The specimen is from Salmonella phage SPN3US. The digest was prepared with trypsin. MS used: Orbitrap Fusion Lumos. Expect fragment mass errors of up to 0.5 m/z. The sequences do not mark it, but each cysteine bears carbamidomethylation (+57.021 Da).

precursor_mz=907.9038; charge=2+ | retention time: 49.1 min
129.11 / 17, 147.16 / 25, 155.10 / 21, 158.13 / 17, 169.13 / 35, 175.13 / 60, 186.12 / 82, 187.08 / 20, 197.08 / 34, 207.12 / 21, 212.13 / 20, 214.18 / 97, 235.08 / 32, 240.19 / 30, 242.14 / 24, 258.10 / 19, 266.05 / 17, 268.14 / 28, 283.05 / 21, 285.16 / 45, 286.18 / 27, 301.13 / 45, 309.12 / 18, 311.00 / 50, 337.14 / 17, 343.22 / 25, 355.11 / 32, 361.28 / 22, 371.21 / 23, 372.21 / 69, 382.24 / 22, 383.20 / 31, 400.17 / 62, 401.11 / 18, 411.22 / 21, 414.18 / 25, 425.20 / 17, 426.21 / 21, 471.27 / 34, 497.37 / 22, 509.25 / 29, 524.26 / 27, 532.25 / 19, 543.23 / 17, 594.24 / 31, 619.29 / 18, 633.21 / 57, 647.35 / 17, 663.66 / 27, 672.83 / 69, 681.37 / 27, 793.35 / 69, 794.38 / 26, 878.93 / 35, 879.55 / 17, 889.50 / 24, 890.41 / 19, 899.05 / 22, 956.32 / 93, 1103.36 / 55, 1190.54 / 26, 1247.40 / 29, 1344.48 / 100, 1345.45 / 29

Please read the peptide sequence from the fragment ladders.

The precursor ion (m/z 907.9038, charge 2+) has a neutral mass of 1813.793 Da.

Start at 19.018 (water plus a proton) and follow the y series from the C-terminus:
y1 175.13: +156.11 = R
y ion 633.21: +458.08 = a gap of unknown composition
y ion 793.35: +160.14 = C(+57.02)
y ion 956.32: +162.97 = Y
y ion 1103.36: +147.04 = F
y ion 1190.54: +87.18 = S
y ion 1247.40: +56.86 = G
y ion 1344.48: +97.08 = P
Difference between MH+ and the last y ion: 470.32 = a gap of unknown composition

b series from the N-terminal end, starting value H+ (1.007):
b2 214.18: +213.17 = perhaps G + R, or N + V (order unknown)
b3 285.16: +70.98 = A
b4 400.17: +115.01 = D
b5 471.27: +71.10 = A

These steps get as far as [gap 213.17]ADAPGSFYC[gap 458.08]R, leaving the gaps open.

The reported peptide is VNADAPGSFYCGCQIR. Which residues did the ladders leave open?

213.17: VN, 213.111 by calculation
458.08: GC(cam)QI, 458.195 by calculation
Peptide mass: 1813.788 Da (calculated).

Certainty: 0.99
Fragment ions:
m/z 175.13: y1
m/z 633.21: y5
m/z 793.35: y6
m/z 956.32: y7
m/z 1103.36: y8
m/z 1190.54: y9
m/z 1247.40: y10
m/z 1344.48: y11
m/z 672.83: y11^2
m/z 214.18: b2
m/z 285.16: b3
m/z 400.17: b4
m/z 471.27: b5
m/z 158.13: y1-NH3
m/z 197.08: b2-NH3
m/z 268.14: b3-NH3
m/z 382.24: b4-H2O
m/z 383.20: b4-NH3
m/z 186.12: a2
m/z 372.21: a4
m/z 899.05: precursor-H2O^2
m/z 401.11: b4 iso1
m/z 794.38: y6 iso1
m/z 1345.45: y11 iso1